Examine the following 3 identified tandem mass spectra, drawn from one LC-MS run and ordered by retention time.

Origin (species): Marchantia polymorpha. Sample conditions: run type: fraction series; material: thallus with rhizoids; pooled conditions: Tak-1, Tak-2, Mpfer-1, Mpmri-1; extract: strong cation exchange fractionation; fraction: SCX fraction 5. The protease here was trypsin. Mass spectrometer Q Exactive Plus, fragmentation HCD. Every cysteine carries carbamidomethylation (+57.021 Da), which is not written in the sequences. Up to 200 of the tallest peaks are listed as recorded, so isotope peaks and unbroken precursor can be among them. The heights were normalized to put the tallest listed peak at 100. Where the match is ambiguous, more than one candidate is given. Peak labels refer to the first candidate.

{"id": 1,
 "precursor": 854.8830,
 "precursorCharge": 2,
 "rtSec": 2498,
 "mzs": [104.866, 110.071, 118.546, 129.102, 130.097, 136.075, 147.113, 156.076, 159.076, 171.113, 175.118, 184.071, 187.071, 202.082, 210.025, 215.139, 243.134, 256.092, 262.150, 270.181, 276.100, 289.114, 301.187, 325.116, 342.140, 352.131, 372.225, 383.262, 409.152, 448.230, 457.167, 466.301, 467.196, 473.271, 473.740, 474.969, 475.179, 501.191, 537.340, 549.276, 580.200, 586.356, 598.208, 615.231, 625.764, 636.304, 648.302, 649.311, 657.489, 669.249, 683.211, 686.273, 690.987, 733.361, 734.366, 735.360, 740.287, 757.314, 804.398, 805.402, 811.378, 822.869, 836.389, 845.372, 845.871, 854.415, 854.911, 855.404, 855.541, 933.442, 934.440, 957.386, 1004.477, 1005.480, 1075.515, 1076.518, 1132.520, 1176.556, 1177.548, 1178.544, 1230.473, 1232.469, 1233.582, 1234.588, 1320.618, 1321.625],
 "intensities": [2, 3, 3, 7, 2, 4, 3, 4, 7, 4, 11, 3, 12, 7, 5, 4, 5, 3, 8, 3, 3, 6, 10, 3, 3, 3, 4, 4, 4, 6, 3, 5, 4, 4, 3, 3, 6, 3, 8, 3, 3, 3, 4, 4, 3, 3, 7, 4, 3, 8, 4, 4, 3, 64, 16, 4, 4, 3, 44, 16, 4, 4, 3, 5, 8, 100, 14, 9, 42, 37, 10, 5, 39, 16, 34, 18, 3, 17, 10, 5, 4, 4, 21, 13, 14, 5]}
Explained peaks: y1 +R at 175.118, y2 +S at 262.150, y3 +W at 448.230, y4 +T at 549.276, y5 +S at 636.304, y6 +P at 733.361, y7 +A at 804.398, y8 +E at 933.442, y9 +A at 1004.477, y10 +A at 1075.515, y11 +T at 1176.556, y12 +G at 1233.582, y13 +S at 1320.618, b2 +GE at 187.071, b5 +SNS at 475.179, b3-H2O at 256.092, b5-H2O at 457.167, b7-H2O at 615.231, b8-H2O at 686.273, b9-H2O at 757.314, b11-H2O at 957.386, a2 at 159.076, p-H2O++ at 845.372, p-NH3++ at 845.871, internal-SN-H2O at 184.071, internal-SN at 202.082, internal-SNS at 289.114, y6 isotope at 734.366, y7 isotope at 805.402, y8 isotope at 934.440, y9 isotope at 1005.480, y10 isotope at 1076.518, y12 isotope at 1234.588, y13 isotope at 1321.625
Possible identities:
1. GESNSGTAAEAPSTWSR at M+1: 0.99
Molecular formula: C69H106N22O29; Calculated mass: 1706.7496 Da; Share of listed intensity explained: 57%; Bond coverage: 14 of 16; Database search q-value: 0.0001

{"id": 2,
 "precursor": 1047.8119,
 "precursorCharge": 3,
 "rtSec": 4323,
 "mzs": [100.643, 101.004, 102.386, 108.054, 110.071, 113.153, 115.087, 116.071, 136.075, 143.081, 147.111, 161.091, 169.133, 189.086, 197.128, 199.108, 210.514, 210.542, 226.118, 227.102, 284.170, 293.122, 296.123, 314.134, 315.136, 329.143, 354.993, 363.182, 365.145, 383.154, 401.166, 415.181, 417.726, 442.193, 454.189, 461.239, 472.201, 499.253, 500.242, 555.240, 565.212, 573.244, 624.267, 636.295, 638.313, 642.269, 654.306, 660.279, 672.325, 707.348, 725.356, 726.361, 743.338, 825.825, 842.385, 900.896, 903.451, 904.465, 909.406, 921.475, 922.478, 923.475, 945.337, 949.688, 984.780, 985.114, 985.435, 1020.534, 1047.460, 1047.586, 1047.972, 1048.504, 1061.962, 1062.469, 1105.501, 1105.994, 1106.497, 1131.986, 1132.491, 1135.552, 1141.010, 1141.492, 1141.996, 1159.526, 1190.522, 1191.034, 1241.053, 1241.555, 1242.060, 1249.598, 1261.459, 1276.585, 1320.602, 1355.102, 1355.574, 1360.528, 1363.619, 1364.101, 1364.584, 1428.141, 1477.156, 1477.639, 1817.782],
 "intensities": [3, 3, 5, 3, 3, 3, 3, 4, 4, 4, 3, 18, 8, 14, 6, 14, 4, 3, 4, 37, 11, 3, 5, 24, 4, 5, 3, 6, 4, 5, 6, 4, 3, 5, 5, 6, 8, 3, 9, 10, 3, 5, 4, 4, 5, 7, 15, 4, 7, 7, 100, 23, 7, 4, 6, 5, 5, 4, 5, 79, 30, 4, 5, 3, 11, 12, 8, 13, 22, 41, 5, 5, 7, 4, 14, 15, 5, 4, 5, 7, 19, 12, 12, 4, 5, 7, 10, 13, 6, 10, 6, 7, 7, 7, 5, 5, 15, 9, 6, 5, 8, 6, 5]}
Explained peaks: y1 +K at 147.111, y2 +H at 284.170, y4 +TD at 500.242, y6 +PQ at 725.356, y6++ at 363.182, y8 +PV at 921.475, y8++ at 461.239, y9 +V at 1020.534, y10 +D at 1135.552, y11 +N at 1249.598, y16 at 1817.782, y16++ at 909.406, y19++ +GTF at 1061.962, y20++ +S at 1105.501, y21++ +A at 1141.010, y22++ +V at 1190.522, y23++ +T at 1241.053, y24++ +A at 1276.585, y26++ +SS at 1363.619, y27++ +E at 1428.141, y28+++ +P at 984.780, b2 +TS at 189.086, b4 +PE at 415.181, b7 +SSA at 660.279, y6-H2O at 707.348, y8-H2O at 903.451, y8-NH3 at 904.465, y16-NH3++ at 900.896, y21-H2O++ at 1131.986, y26-NH3++ at 1355.102, b7-H2O at 642.269, b9-H2O at 842.385, a2 at 161.091, internal-VP-CO at 169.133, internal-VP at 197.128, internal-PE-CO at 199.108, internal-PQ at 226.118, internal-PE at 227.102, internal-SPE-H2O at 296.123, internal-SPE at 314.134, internal-NDV at 329.143, internal-SPES at 401.166, internal-PQTD at 442.193, internal-PESSA at 472.201, internal-PVPQTD at 638.313, imm. H at 110.071, imm. Y at 136.075, internal-SPE isotope at 315.136, y6 isotope at 726.361, y8 isotope at 922.478, y8 2nd isotope at 923.475, y28+++ isotope at 985.114, y19++ isotope at 1062.469, y20++ isotope at 1105.994, y20++ 2nd isotope at 1106.497, y21-H2O++ isotope at 1132.491, y22++ isotope at 1191.034, y23++ isotope at 1241.555, y23++ 2nd isotope at 1242.060
Possible identities:
1. TSPESSATVASGTFSM[Oxidation]GNYNDVPVPQTDHK at M+1: 0.99
Molecular formula: C132H202N36O51S; Calculated mass: 3139.4040 Da; Share of listed intensity explained: 71%; Bond coverage: 18 of 29; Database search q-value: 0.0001

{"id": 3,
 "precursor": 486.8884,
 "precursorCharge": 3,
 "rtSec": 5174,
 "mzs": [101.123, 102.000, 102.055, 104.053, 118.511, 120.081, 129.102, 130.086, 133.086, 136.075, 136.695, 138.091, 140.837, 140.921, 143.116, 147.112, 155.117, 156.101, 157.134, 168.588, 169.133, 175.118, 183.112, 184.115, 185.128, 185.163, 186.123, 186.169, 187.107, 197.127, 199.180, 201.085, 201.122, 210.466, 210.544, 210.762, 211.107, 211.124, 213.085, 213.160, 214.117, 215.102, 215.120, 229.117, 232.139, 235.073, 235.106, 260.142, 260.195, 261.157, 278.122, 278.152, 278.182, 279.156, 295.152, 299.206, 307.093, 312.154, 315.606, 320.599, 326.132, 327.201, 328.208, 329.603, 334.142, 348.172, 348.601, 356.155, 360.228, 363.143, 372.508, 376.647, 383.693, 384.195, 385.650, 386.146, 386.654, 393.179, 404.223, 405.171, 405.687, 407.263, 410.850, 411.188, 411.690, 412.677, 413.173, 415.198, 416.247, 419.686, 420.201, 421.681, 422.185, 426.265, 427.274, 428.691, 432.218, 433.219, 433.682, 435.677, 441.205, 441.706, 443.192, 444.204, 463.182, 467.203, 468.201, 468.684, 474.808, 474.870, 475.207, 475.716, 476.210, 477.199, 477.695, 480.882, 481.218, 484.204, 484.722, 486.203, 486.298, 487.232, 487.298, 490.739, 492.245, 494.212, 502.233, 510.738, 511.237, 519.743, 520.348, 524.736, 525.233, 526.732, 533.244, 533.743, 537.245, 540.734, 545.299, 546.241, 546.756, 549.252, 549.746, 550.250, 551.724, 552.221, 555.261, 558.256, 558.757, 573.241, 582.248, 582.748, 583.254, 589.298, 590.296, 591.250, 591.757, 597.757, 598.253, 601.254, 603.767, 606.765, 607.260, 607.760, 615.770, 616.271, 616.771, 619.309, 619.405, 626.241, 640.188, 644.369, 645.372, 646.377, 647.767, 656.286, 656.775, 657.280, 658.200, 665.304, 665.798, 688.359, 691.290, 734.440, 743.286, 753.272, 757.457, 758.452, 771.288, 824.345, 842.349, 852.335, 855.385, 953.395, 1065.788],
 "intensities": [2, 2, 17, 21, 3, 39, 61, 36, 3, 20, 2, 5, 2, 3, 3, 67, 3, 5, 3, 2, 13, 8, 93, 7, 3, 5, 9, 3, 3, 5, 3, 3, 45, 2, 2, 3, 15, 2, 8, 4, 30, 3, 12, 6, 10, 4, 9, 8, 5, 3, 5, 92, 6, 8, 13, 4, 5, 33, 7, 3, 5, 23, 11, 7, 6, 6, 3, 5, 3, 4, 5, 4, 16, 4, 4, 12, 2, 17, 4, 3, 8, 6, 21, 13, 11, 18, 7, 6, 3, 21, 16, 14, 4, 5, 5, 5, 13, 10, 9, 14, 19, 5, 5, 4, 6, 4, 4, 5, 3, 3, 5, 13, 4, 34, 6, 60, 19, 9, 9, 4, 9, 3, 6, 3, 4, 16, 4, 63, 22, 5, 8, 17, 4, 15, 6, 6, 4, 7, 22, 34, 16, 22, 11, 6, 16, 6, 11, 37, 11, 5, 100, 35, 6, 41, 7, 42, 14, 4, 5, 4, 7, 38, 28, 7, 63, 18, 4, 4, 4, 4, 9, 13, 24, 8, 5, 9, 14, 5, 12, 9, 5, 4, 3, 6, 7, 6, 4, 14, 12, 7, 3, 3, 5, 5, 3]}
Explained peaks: y1 +K at 147.112, y2 +M at 278.152, y3 +D at 393.179, y4 +V at 492.245, y5 +P at 589.298, y5++ at 295.152, y8++ +E[Cation:Ca]LV at 484.722, y9++ +F at 558.256, y9+++ at 372.508, y10++ +D at 615.770, y10+++ at 410.850, y11++ +V at 665.304, b2 +EV at 229.117, b5 +DFE[Cation:Ca] at 658.200, b6 +L at 771.288, y1-H2O at 129.102, y1-NH3 at 130.086, y2-H2O at 260.142, y8-H2O++ at 475.716, y9-H2O++ at 549.252, y9-NH3++ at 549.746, y10-H2O++ at 606.765, b2-H2O at 211.107, b3-H2O at 326.132, b5-H2O at 640.188, b6-H2O at 753.272, b7-H2O at 852.335, a1 at 102.055, a2 at 201.122, a6 at 743.286, p-H2O+++ at 480.882, internal-PVD at 312.154, internal-PVDM at 443.192, internal-E[Cation:Ca]LVP at 477.199, imm. M at 104.053, imm. F at 120.081, y2 isotope at 279.156, y10+++ isotope at 411.188, p-H2O+++ isotope at 481.218, y9-NH3++ isotope at 550.250, y9++ isotope at 558.757, y5 isotope at 590.296, y10++ isotope at 616.271, y10++ 2nd isotope at 616.771
Possible identities:
1. EVDFELVPVDMK with a calcium ion in place of two protons (+37.947 Da) (unlocalised): 0.90